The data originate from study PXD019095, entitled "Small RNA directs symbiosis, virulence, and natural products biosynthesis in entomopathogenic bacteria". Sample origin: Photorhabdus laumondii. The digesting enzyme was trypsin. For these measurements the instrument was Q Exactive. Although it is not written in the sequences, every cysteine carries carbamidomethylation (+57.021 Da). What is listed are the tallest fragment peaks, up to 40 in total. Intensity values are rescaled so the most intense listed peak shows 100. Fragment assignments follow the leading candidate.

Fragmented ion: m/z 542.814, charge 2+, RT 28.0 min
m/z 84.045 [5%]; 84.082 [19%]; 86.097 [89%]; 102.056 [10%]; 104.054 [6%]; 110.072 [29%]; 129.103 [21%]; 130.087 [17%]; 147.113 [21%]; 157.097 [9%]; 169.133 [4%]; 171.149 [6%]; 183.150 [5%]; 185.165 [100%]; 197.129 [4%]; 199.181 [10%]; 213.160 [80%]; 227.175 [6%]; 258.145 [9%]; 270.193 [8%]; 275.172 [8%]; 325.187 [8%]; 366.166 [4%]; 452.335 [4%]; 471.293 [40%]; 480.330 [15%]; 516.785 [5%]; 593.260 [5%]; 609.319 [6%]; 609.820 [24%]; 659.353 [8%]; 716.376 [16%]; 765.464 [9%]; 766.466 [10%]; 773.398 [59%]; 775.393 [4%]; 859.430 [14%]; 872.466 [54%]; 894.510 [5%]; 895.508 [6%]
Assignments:
147.113 y1 +K
275.172 y2 +Q
471.293 y4 +PV
659.353 y6 +GM
716.376 y7 +G
773.398 y8 +G
872.466 y9 +V
213.160 b2 +LV
129.103 y1-H2O
130.087 y1-NH3
258.145 y2-NH3
185.165 a2
157.097 int VG
169.133 int PV-CO
197.129 int PV
325.187 int PVQ
84.045 immonium Q-NH3
84.082 immonium K-NH3
86.097 immonium L/I
104.054 immonium M
Best match: LVVGGGMPVQK
P(correct): 99%
Mods: none; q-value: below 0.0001; Observed mass: 1083.613 Da; Order not shown by the fragments: L1-V2, G6-M7, P8-V9
Probably mixed in: RIPIIGDEHADMEK (3+, m/z 541.94): b2 270.193, b4 480.330, y5 593.260, b7 765.464, b8 894.510